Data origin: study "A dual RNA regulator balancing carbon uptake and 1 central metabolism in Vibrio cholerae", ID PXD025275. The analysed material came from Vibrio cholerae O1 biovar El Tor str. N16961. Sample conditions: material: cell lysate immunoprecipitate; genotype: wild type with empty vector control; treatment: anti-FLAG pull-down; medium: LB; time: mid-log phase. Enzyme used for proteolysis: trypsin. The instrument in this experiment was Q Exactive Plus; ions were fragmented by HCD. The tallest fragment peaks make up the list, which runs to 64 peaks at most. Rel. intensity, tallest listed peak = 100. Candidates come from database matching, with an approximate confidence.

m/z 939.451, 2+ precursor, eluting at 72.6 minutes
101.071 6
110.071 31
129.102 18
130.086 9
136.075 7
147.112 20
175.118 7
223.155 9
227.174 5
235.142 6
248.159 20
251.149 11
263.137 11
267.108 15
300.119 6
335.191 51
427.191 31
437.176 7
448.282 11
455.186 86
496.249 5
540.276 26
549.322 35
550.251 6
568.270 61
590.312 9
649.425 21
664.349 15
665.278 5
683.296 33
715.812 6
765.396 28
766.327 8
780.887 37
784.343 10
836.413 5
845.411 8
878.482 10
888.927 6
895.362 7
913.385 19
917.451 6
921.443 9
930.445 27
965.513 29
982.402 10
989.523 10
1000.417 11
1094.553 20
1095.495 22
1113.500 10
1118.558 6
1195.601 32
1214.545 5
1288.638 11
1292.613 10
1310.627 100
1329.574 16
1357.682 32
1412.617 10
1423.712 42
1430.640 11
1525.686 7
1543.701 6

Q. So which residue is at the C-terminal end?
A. Lysine, i.e. K.

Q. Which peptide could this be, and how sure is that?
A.
#1 TSEHIDTESITDTISTK (99%)

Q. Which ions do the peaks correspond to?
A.
110.071	H immonium
129.102	y1-H2O
130.086	y1-NH3
147.112	y1
223.155	HI-CO internal
248.159	y2
251.149	HI internal
267.108	EH internal
300.119	b3-H2O
335.191	y3
427.191	a4
437.176	b4-H2O
455.186	b4
540.276	a5
549.322	y5
568.270	b5
664.349	y6
683.296	b6
715.812	b13²⁺
765.396	y7
766.327	b7-H2O
780.887	y14²⁺
784.343	b7
845.411	y15²⁺
878.482	y8
888.927	y16²⁺
913.385	b8
930.445	precursor-H2O²⁺
965.513	y9
982.402	b9-H2O
1000.417	b9
1094.553	y10
1095.495	b10-H2O
1113.500	b10
1195.601	y11
1214.545	b11
1292.613	y12-H2O
1310.627	y12
1329.574	b12
1412.617	b13-H2O
1423.712	y13
1525.686	b14-H2O
1543.701	b14

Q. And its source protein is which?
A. Penicillin-binding protein activator LpoB (VC_1894, Q9KQV4), residues 79 to 95.

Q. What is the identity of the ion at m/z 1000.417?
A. At m/z 1000.417 the ion is b9, which denotes the first 9 residues (TSEHIDTES), charge 1+.

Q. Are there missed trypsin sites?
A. No missed sites.